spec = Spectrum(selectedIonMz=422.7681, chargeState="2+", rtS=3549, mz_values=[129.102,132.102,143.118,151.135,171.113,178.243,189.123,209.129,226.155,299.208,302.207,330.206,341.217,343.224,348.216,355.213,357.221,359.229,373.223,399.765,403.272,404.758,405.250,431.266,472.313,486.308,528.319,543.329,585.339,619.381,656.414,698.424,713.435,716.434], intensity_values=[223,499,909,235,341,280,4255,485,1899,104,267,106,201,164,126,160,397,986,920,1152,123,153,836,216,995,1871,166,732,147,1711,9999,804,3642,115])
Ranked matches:
1. KPFLGIGL - confident
Formula: C42H69N9O9; Calculated monoisotopic mass: 843.5218 Da; Precursor error: -0.2 ppm; Explained intensity: 86%; Protein: Importin subunit beta-1 (KPNB1, Q14974); Residues: 651-658; Organism: Homo sapiens; Measured neutral mass: 843.522 Da
Ions assigned:
y1	132.102
y2-18	171.113
y2	189.123
b2-17	209.129
b2	226.155
y3	302.207
y4-18	341.217
b7-18^2	348.216
b3-18	355.213
b7^2	357.221
y4	359.229
b3	373.223
internal FLGI	431.266
y5	472.313
b4	486.308
internal PFLGI	528.319
b5	543.329
internal PFLGIG	585.339
y6	619.381
b6	656.414
b7	713.435
y7	716.434

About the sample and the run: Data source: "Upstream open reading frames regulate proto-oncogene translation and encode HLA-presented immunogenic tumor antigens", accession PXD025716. Biological source: Homo sapiens. Experimental condition: material: CD34-enriched hematopoietic progenitor cells from mobilized blood; clinical group: benign (no hematological malignancy); extract: HLA class I peptides (W6/32 immunoaffinity); method: nano-LC-MS/MS, Orbitrap Fusion Lumos, CID, positive. Which protease was used? None; the peptides were measured undigested. Fragmentation: CID.